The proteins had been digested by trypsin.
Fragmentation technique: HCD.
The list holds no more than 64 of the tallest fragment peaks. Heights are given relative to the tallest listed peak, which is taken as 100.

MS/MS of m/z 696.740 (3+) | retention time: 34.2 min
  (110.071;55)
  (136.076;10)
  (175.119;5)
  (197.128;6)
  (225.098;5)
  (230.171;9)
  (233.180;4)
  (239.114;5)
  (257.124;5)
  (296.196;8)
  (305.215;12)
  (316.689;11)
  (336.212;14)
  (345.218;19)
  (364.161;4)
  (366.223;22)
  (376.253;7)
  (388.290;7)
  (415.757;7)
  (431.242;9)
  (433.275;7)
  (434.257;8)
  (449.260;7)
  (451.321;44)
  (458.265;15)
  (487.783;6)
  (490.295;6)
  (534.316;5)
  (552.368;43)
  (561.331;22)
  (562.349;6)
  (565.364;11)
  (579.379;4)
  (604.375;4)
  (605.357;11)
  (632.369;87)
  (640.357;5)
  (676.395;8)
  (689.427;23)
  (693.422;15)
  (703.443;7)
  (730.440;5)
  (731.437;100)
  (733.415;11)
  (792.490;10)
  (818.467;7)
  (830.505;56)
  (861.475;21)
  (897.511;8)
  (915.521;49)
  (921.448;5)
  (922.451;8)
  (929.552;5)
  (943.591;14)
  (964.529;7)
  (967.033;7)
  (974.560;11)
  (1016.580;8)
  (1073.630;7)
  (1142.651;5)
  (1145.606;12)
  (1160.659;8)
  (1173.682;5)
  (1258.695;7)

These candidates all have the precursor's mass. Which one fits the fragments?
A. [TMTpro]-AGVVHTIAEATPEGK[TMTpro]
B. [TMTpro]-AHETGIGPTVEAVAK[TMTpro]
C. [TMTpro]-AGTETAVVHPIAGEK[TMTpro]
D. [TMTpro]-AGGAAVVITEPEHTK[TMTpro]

The answer is D, [TMTpro]-AGGAAVVITEPEHTK[TMTpro].

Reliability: near certain, 99%
What each peak is: 110.07 [H immonium]; 239.11 [internal-HT]; 257.12 [internal-GGAA]; 305.22 [cleaved tag]; 336.21 [y3-H2O 2+]; 345.22 [y3 2+]; 364.16 [internal-PEH]; 376.25 [b1]; 433.28 [b2]; 449.26 [y5-H2O 2+]; 451.32 [y1]; 458.27 [y5 2+]; 490.30 [b3]; 552.37 [y2]; 561.33 [b4]; 604.38 [a5]; 632.37 [b5]; 689.43 [y3]; 703.44 [a6]; 731.44 [b6]; 818.47 [y4]; 830.51 [b7]; 897.51 [y5-H2O]; 915.52 [y5]; 943.59 [b8]; 1145.61 [y7]; 1173.68 [b10]; 1258.70 [y8]